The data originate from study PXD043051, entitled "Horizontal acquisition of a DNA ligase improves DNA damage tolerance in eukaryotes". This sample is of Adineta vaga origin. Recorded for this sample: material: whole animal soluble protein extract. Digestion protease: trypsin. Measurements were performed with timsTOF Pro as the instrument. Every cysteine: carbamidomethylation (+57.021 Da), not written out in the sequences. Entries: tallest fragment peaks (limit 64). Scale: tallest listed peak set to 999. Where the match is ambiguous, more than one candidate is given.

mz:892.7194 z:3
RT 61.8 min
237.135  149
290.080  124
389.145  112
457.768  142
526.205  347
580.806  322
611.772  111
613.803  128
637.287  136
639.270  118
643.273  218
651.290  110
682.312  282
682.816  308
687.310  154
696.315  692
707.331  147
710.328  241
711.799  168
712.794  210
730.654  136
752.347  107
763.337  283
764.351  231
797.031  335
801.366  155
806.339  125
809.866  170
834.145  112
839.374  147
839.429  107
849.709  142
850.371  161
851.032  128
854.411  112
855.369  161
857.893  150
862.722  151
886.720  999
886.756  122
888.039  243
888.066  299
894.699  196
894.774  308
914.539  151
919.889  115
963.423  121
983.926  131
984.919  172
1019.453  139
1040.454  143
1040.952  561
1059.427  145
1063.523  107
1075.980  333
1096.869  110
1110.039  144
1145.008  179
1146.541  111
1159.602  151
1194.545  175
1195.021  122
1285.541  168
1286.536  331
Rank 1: ECVHALEQTWHPECFLCTACK
Reliability: almost certain
Not ruled out: nothing close
Modifications: only the fixed ones
Molecular formula: C114H170N32O35S4
Calculated mass: 2675.1389 Da
Share of listed intensity explained: 39%
Residues whose order the peaks leave open: T9-W10, P12-E13, C14-F15, C17-K21
Annotation:
b2	290.080
b3	389.145
b4	526.205
y5	639.270
y10++	643.273
b11-H2O++	687.310
b11++	696.315
b6	710.328
y11++	711.799
y6	752.347
y18+++	763.337
b7	839.374
y20+++	849.709
y13++	855.369
parent-H2O+++	886.720
y15++	983.926
b16++	1019.453
y16++	1040.454
y8	1059.427
y17++	1075.980
y10	1285.541